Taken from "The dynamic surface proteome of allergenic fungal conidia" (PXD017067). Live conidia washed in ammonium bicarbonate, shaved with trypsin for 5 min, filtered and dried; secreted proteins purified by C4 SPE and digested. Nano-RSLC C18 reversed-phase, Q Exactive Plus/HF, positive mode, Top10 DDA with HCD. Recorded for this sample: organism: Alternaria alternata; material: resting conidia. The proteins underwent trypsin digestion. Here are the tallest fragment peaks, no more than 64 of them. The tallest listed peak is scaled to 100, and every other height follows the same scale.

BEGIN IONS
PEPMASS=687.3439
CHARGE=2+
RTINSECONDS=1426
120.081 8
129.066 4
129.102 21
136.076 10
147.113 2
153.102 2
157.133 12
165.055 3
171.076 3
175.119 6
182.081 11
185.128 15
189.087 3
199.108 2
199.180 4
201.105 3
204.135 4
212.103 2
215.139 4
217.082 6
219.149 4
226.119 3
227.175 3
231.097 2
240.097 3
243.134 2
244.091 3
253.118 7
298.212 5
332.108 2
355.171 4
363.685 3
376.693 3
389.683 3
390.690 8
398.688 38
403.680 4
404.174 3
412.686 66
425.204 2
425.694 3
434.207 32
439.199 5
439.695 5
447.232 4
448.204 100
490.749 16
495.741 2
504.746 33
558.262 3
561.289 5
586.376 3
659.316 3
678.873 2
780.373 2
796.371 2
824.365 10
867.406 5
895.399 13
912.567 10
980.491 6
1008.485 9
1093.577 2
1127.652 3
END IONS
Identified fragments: 182.081: y1 +Y, 253.118: y2 +A, 558.262: b5, 824.365: b7 +EH, 412.686: b7(2+), 895.399: b8 +A, 448.204: b8(2+), 1008.485: b9 +L, 504.746: b9(2+), 561.289: b10(2+) +L, 403.680: b7-18(2+), 404.174: b7-17(2+), 439.199: b8-18(2+), 439.695: b8-17(2+), 495.741: b9-18(2+), 796.371: a7, 867.406: a8, 980.491: a9, 157.133: int. AL-28, 185.128: int. AL, 199.180: int. LL-28, 227.175: int. LL, 298.212: int. ALL, 136.076: immonium Y
Top candidate: DGQTREHALLAY
Conf.: 0.99
Monoisotopic mass: 1372.6735 Da | Error: -0.2 ppm | Explained intensity: 59% | Bonds covered: 6 of 11 | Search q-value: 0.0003 | Measured neutral mass: 1372.673 Da | Order not shown by the fragments: D1-R5, E6-H7